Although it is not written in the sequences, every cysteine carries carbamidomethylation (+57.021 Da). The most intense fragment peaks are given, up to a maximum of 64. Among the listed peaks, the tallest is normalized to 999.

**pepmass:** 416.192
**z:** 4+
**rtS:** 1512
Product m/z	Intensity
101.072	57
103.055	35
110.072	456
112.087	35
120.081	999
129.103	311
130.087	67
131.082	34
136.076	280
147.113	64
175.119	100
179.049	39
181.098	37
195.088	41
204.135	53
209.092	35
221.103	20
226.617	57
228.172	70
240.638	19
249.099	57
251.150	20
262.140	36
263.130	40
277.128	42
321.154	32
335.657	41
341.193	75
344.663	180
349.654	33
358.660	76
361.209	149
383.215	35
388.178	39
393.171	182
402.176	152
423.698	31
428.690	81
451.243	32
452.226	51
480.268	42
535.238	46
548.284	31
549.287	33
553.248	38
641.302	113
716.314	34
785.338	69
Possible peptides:
#1 HRDGSYSAFGDQHGK (firm)
Modified residues: none; Calculated mass: 1660.7342 Da; Backbone bonds with an ion: 7 of 14; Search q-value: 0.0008; From protein: Alpha-2-macroglobulin (A2M, F6QAD8); Residues: 1015-1029; Taxon: Equus caballus; Measured neutral mass: 1660.739 Da
Labelled peaks:
120.081	imm(F)
110.072	imm(H)
129.103	y(1)-H2O
136.076	imm(Y)
393.171	b(7)-H2O²⁺
402.176	b(7)²⁺
641.302	y(6)
428.690	b(8)-H2O²⁺
358.660	b(6)²⁺
341.193	y(3)
785.338	b(7)-H2O
130.087	y(1)-NH3
147.113	y(1)
101.072	imm(Q)
226.617	y(4)-NH3²⁺
204.135	y(2)
452.226	y(4)-NH3
535.238	b(5)-H2O
277.128	b(5)²⁺
195.088	internal HG
553.248	b(5)
112.087	imm(R-NH3)
716.314	b(6)
349.654	b(6)-H2O²⁺
451.243	y(4)-H2O
321.154	y(6)²⁺

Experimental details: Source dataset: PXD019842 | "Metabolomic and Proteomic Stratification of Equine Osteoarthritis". The sample material stems from Equus caballus. Recorded for this sample: material: synovial fluid; extract: ProteoMiner depleted. Protease for the digest: trypsin. Source instrument: Q Exactive.